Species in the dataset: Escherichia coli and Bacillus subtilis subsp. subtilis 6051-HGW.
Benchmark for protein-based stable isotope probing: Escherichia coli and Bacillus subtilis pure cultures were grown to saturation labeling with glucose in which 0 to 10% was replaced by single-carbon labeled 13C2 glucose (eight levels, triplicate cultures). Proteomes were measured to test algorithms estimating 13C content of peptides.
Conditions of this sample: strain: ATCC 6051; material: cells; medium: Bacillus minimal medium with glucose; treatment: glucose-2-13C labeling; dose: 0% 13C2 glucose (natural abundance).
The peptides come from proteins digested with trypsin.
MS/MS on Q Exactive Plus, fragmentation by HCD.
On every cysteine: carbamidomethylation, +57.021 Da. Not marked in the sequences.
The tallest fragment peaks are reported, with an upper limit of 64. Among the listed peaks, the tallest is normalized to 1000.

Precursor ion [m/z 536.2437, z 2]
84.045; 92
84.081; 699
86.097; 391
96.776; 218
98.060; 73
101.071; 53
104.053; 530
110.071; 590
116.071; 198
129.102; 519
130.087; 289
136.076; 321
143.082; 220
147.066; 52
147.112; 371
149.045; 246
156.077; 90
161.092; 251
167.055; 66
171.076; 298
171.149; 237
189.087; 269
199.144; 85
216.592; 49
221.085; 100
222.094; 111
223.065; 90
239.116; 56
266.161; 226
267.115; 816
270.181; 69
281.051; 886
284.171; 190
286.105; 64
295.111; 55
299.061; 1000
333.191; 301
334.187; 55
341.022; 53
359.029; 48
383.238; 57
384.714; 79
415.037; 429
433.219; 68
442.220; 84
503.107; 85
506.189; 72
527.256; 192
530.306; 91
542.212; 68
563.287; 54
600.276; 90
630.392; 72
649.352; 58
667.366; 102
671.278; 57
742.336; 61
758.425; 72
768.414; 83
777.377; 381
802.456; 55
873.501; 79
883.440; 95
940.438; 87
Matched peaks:
ion	m/z
imm(E-H2O)	84.045
imm(K-NH3)	84.081
imm(M)	104.053
y1-H2O	129.102
y1-NH3	130.087
imm(Y)	136.076
y1	147.112
a2	267.115
b2	295.111
y2	333.191
y4	563.287
y6	777.377
y7	940.438
Assignment: MYDVTEWK (confidence 99%)
Modifications: none; Calculated monoisotopic mass: 1070.4743 Da; Precursor error: -1.3 ppm; Intensity explained: 35%; Backbone bonds with an ion: 5 of 7; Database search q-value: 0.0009; Source protein: Heptaprenylglyceryl phosphate synthase (pcrB, O34790); Residues: 1-8